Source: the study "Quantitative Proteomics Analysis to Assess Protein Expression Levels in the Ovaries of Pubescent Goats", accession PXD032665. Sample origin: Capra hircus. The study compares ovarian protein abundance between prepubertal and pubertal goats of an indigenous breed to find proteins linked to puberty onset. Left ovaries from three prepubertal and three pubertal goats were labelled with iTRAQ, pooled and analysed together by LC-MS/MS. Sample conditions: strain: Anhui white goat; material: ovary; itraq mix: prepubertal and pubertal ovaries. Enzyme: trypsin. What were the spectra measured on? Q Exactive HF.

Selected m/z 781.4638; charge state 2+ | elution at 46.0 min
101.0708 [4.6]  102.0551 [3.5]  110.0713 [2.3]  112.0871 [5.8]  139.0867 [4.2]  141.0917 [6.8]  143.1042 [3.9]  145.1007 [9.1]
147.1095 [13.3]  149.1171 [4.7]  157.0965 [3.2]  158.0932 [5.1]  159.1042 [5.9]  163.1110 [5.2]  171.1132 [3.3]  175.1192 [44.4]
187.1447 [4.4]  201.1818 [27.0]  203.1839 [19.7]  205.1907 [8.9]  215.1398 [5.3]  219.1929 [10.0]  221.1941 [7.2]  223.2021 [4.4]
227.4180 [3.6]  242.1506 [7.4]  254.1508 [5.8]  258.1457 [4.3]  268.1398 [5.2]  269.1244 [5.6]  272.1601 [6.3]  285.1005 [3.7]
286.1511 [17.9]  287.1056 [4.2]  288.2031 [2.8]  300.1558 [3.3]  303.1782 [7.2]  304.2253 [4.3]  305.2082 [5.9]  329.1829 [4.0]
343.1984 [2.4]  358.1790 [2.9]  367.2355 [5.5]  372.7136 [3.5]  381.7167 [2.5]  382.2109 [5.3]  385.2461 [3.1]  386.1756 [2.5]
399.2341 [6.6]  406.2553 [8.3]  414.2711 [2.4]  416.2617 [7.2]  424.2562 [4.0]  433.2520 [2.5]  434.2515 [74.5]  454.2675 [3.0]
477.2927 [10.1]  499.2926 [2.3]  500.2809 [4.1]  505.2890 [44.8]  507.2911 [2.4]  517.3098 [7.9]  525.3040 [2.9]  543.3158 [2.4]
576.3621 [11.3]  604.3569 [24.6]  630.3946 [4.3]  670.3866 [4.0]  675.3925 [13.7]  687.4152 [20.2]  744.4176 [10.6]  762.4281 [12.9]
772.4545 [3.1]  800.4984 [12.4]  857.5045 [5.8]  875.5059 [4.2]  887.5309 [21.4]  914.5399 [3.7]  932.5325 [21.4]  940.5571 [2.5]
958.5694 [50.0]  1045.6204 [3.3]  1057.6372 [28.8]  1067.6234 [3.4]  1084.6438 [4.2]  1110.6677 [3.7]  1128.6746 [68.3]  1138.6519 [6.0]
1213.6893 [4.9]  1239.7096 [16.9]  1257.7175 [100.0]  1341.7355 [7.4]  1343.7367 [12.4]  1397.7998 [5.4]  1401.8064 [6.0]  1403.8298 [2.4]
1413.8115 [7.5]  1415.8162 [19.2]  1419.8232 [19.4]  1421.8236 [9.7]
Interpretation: (itraq8)-EAVASLGLTLQR [very high, 99%]
Modified residues: an iTRAQ 8-plex tag on the N-terminus; Molecular formula: C61[13C]7H120N19[15N]O21; Calculated mass: 1560.9142 Da; Mass error: -0.7 ppm; Share of listed intensity explained: 57%; Bond coverage: 11 of 11; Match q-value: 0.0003
Identified fragments:
101.0708 Q immonium
102.0551 E immonium
112.0871 R-NH3 immonium
158.0932 y1-NH3
171.1132 internal AV
175.1192 y1
187.1447 internal LT-CO
215.1398 internal LT
242.1506 internal LQ
254.1508 internal ASL-H2O
258.1457 internal VAS
272.1601 internal ASL
286.1511 y2-NH3
303.1782 y2
329.1829 internal AVAS
343.1984 internal TLQ
385.2461 internal LGLT
399.2341 y3-NH3
416.2617 y3
434.2515 b1
477.2927 a2
500.2809 y4-NH3
505.2890 b2
517.3098 y4
576.3621 a3
604.3569 b3
630.3946 y5
670.3866 y6-NH3
675.3925 b4
687.4152 y6
744.4176 b5-H2O
762.4281 b5
772.4545 precursor-H2O^2+
800.4984 y7
857.5045 b6-H2O
875.5059 b6
887.5309 y8
932.5325 b7
940.5571 y9-H2O
958.5694 y9
1045.6204 b8
1057.6372 y10
1110.6677 y11-H2O
1128.6746 y11